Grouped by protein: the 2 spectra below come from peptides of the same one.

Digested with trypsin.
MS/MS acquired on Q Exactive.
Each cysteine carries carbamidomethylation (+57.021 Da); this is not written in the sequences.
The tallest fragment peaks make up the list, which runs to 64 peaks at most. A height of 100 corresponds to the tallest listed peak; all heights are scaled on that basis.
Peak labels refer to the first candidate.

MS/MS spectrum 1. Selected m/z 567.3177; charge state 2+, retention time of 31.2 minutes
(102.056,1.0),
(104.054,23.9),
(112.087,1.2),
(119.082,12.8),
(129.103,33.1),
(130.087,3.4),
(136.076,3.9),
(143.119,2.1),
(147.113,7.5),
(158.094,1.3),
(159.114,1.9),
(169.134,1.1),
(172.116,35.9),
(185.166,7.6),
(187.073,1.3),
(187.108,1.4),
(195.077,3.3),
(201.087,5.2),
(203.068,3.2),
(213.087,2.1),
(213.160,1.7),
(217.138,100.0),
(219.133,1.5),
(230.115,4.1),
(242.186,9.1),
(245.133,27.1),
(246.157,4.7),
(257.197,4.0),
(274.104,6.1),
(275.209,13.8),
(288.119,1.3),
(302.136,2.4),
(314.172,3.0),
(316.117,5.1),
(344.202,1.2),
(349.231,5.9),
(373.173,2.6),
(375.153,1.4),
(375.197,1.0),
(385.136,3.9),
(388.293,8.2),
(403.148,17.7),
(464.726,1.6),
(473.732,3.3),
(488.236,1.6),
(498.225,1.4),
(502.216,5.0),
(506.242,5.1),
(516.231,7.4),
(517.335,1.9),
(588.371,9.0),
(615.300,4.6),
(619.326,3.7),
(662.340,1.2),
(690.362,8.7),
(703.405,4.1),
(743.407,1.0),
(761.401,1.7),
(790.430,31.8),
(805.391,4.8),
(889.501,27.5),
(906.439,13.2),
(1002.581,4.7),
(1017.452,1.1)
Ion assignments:
| m/z | ion |
|---|---|
| 147.113 | y1 |
| 275.209 | y2 |
| 388.293 | y3 |
| 517.335 | y4 |
| 588.371 | y5 |
| 703.405 | y6 |
| 790.430 | y7 |
| 889.501 | y8 |
| 1002.581 | y9 |
| 245.133 | b2 |
| 344.202 | b3 |
| 129.103 | y1-18 |
| 130.087 | y1-17 |
| 257.197 | y2-18 |
| 217.138 | a2 |
| 159.114 | VS-28 internal |
| 185.166 | LV-28 internal |
| 187.073 | DA internal |
| 187.108 | VS internal |
| 201.087 | AE internal |
| 203.068 | SD internal |
| 213.160 | LV internal |
| 242.186 | LK internal |
| 274.104 | SDA internal |
| 302.136 | VSD internal |
| 314.172 | AEL internal |
| 316.117 | DAE internal |
| 373.173 | VSDA internal |
| 403.148 | SDAE internal |
| 102.056 | imm E |
| 104.054 | imm M |
First choice: MLVSDAELKK (confident)
Likely interfering peptide: TQTDAIMEAR, 2+, precursor 568.28. Ions: b2 230.115, y2 246.157, y3 375.197, y4 506.242, y5 619.326, y6 690.362, y7 805.391, y8 906.439

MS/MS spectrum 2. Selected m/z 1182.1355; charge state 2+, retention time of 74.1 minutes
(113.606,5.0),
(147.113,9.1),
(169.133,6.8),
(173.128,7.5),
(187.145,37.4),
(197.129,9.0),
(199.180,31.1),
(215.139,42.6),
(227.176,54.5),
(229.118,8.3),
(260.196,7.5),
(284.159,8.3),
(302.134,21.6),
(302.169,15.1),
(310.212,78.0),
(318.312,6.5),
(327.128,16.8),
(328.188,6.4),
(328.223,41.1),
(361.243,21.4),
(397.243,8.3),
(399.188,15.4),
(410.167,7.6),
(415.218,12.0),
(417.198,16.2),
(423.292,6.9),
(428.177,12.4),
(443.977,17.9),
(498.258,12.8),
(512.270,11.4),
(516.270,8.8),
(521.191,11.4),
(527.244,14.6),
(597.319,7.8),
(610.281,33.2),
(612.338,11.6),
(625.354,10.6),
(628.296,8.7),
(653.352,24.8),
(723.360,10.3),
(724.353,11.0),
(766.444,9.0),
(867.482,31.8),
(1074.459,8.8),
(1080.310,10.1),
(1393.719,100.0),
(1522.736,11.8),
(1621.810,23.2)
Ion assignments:
| m/z | ion |
|---|---|
| 147.113 | y1 |
| 260.196 | y2 |
| 361.243 | y3 |
| 653.352 | y5 |
| 766.444 | y6 |
| 867.482 | y7 |
| 1393.719 | y12 |
| 1621.810 | y14 |
| 227.176 | b2 |
| 328.223 | b3 |
| 310.212 | b3-18 |
| 423.292 | b4-18 |
| 625.354 | b6-18 |
| 199.180 | a2 |
| 187.145 | LT-28 internal |
| 197.129 | LT-18 internal |
| 215.139 | LT internal |
| 229.118 | VE internal |
| 284.159 | TLS-18 internal |
| 302.134 | SDV internal |
| 302.169 | TLS internal |
| 327.128 | PDN internal |
| 328.188 | VVE internal |
| 415.218 | LSDV internal |
| 417.198 | TLSD internal |
| 428.177 | PDNT internal |
| 527.244 | PDNTV internal |
| 628.296 | PDNTVT internal |
First choice: ILTLSDVVEPDNTVTLYETIK (confident)

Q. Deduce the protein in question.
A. Basic membrane protein (tpn39b, A0A0B7GTT8, Treponema phagedenis).

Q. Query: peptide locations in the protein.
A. ILTLSDVVEPDNTVTLYETIK (297-317), MLVSDAELKK (348-357).

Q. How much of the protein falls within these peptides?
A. 31 of 361 residues, which is 9%.